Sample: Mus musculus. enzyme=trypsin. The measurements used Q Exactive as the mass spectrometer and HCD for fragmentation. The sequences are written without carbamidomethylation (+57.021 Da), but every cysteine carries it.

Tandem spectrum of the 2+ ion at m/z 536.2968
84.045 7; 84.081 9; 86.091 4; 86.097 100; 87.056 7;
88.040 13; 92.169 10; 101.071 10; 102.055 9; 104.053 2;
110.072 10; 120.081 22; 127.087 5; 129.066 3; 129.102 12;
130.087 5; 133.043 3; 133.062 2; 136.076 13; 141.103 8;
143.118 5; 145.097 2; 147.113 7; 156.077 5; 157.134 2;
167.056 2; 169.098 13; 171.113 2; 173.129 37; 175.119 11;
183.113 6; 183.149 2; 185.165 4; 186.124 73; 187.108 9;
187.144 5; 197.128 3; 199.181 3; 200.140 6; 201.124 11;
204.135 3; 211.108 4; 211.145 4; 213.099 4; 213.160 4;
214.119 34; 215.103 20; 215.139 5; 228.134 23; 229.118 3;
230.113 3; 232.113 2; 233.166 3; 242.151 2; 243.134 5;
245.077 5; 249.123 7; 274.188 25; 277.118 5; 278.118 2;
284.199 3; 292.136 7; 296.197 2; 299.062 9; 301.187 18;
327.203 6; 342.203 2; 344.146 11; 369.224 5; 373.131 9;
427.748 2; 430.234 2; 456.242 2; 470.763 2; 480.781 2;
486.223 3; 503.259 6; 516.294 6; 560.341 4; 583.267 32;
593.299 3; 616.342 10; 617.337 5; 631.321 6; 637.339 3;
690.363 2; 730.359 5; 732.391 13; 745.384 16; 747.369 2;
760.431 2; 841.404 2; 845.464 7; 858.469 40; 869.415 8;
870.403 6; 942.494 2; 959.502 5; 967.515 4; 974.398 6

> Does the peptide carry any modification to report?
Nope.

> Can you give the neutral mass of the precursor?
Mass (neutral) 1070.579 Da, computed as (m/z − 1.00728) × 2.

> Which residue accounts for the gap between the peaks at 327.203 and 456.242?
Taking the difference yields 129.039, in agreement with glutamate (E), residue mass 129.043.

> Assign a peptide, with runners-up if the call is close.
NVLELNDVR
Probability: 99%

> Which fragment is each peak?
84.045 E-H2O immonium, 86.097 L/I immonium, 87.056 a1, 88.040 D immonium, 102.055 E immonium, 175.119 y1, 186.124 a2, 214.119 b2, 274.188 y2, 327.203 b3, 342.203 VLE internal, 456.242 b4, 470.763 y8-NH3^2+, 503.259 y4, 616.342 y5, 745.384 y6, 858.469 y7

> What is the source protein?
Receptor-type tyrosine-protein phosphatase delta (Ptprd, Q64487), residues 287 to 295.

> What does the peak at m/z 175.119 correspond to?
For m/z 175.119, the assignment is y1: the last residue (R), charge 1+.

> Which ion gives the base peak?
It is L/I immonium at m/z 86.097: the immonium ion of leucine or isoleucine.

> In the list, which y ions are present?
y1, y2, y4, y5, y6 and y7.